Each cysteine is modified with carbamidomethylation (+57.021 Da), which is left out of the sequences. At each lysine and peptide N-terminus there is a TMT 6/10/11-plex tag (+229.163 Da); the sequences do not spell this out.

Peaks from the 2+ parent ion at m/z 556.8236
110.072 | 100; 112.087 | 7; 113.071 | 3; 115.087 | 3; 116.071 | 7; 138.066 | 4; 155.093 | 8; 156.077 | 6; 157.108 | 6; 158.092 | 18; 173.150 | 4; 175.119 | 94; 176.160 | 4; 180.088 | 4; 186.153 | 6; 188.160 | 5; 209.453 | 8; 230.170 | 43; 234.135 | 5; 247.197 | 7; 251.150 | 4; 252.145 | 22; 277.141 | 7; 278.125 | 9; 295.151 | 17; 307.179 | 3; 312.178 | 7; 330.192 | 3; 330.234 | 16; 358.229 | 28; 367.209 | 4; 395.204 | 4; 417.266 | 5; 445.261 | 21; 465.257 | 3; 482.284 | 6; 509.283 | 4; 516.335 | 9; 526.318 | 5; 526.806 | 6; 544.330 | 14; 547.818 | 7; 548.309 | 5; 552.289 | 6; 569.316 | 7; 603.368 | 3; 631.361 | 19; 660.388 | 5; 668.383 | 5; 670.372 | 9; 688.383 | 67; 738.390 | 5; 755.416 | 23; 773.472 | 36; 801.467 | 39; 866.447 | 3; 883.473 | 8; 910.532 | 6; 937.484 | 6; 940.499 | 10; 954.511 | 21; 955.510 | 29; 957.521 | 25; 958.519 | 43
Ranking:
#1 QSVSGLHR, probability 0.99
Modified residues: only the fixed ones; Theoretical neutral mass: 1111.6301 Da; Share of listed intensity explained: 70%; Cleavages seen: 7 of 7; Protein: Leucine-rich repeat-containing protein 47 (LRRC47, Q8N1G4); Residues: 430-437; Protein's organism: Homo sapiens; Precursor neutral mass: 1111.633 Da; Order not shown by the fragments: none
Interpreted peaks:
| m/z | ion |
|---|---|
| 110.072 | Imm-H |
| 112.087 | Imm-R-NH3 |
| 157.108 | y1-H2O |
| 158.092 | y1-NH3 |
| 175.119 | y1 |
| 230.170 | tag ion |
| 251.150 | LH internal |
| 295.151 | y2-NH3 |
| 312.178 | y2 |
| 330.234 | a1 |
| 358.229 | b1 |
| 395.204 | SGLH internal |
| 417.266 | a2 |
| 445.261 | b2 |
| 465.257 | y4-NH3 |
| 482.284 | y4 |
| 516.335 | a3 |
| 526.318 | b3-H2O |
| 544.330 | b3 |
| 547.818 | precursor-H2O 2+ |
| 548.309 | precursor-NH3 2+ |
| 552.289 | y5-NH3 |
| 569.316 | y5 |
| 603.368 | a4 |
| 631.361 | b4 |
| 660.388 | a5 |
| 668.383 | y6 |
| 670.372 | b5-H2O |
| 688.383 | b5 |
| 738.390 | y7-NH3 |
| 755.416 | y7 |
| 773.472 | a6 |
| 801.467 | b6 |

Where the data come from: Derived from Homo sapiens. The sample: run type: fraction series; material: cells; fraction: 8. Enzymatic digestion was performed using trypsin. MS2 spectra: HCD, acquired on Q Exactive HF.